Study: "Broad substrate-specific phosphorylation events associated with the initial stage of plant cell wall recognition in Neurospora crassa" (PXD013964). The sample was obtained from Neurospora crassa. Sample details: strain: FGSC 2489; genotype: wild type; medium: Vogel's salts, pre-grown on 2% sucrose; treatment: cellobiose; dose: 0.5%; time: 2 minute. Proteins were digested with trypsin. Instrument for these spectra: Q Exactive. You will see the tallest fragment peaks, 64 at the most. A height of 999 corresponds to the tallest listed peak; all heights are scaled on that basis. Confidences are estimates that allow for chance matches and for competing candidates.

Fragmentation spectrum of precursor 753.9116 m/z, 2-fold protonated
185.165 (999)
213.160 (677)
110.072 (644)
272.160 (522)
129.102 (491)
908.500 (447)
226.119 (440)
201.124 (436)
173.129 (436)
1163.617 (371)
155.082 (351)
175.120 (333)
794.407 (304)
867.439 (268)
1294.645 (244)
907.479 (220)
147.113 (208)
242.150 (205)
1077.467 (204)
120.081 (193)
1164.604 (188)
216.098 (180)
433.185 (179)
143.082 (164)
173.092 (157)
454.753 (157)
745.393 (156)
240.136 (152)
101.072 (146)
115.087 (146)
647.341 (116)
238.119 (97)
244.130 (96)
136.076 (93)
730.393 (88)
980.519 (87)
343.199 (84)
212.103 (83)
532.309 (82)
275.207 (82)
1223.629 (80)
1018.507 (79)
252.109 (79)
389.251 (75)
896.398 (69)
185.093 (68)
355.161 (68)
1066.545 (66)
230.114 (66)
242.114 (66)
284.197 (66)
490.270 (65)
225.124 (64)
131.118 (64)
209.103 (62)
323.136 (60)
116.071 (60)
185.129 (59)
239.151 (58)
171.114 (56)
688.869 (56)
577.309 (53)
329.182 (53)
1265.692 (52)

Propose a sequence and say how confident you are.
* IVASTQLFDEQKK 99%

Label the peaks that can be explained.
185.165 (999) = a2
213.160 (677) = b2
110.072 (644) = ?
272.160 (522) = ?
129.102 (491) = y1-18
908.500 (447) = ?
226.119 (440) = ?
201.124 (436) = ?
173.129 (436) = ?
1163.617 (371) = ?
155.082 (351) = ?
175.120 (333) = ?
794.407 (304) = y6
867.439 (268) = ?
1294.645 (244) = ?
907.479 (220) = y7
147.113 (208) = y1
242.150 (205) = ?
1077.467 (204) = ?
120.081 (193) = immonium F
1164.604 (188) = ?
216.098 (180) = ?
433.185 (179) = ?
143.082 (164) = ?
173.092 (157) = ?
454.753 (157) = ?
745.393 (156) = precursor-17^2+
240.136 (152) = ?
101.072 (146) = immonium Q
115.087 (146) = ?
647.341 (116) = y5
238.119 (97) = ?
244.130 (96) = ?
136.076 (93) = ?
730.393 (88) = ?
980.519 (87) = ?
343.199 (84) = int TQL
212.103 (83) = ?
532.309 (82) = y4
275.207 (82) = y2
1223.629 (80) = y10
1018.507 (79) = ?
252.109 (79) = ?
389.251 (75) = ?
896.398 (69) = ?
185.093 (68) = ?
355.161 (68) = ?
1066.545 (66) = ?
230.114 (66) = ?
242.114 (66) = ?
284.197 (66) = b3
490.270 (65) = int TQLF
225.124 (64) = ?
131.118 (64) = ?
209.103 (62) = ?
323.136 (60) = ?
116.071 (60) = ?
185.129 (59) = ?
239.151 (58) = ?
171.114 (56) = ?
688.869 (56) = ?
577.309 (53) = ?
329.182 (53) = ?
1265.692 (52) = ?

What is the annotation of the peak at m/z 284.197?
The peak at m/z 284.197 comes from b3, that is, the first 3 residues (IVA), charge 1+.